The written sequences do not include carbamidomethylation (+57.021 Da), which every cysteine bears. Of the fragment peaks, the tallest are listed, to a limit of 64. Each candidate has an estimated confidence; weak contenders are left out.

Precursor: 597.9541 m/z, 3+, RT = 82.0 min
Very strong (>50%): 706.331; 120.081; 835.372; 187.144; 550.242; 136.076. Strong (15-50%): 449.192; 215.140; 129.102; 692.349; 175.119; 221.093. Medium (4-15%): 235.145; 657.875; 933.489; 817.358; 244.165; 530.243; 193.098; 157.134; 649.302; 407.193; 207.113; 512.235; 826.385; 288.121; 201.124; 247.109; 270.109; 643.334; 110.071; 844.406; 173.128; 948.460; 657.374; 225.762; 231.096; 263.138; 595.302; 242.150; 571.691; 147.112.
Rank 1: TLEDALNSLEGVTCNR [99%]
Formula: C72H122N22O29S | Theoretical neutral mass: 1790.8469 Da | Precursor mass error: -3.6 ppm | Share of listed intensity explained: 58% | Bond coverage: 10 of 15 | Measured neutral mass: 1790.840 Da
Interpreted peaks:
175.119	y1
449.192	y3
550.242	y4
649.302	y5
706.331	y6
835.372	y7
948.460	y8
215.140	b2
530.243	b5
643.334	b6
844.406	b8
817.358	y7-H2O
512.235	b5-H2O
826.385	b8-H2O
187.144	a2
173.128	int(SL-CO)
201.124	int(SL)

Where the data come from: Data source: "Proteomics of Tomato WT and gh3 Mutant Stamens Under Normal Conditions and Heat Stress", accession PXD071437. The sample material stems from Solanum lycopersicum. Sample conditions: strain: Micro-Tom; material: stamens from 10 mm floral buds. The digesting enzyme was trypsin. Spectra were acquired on Q Exactive.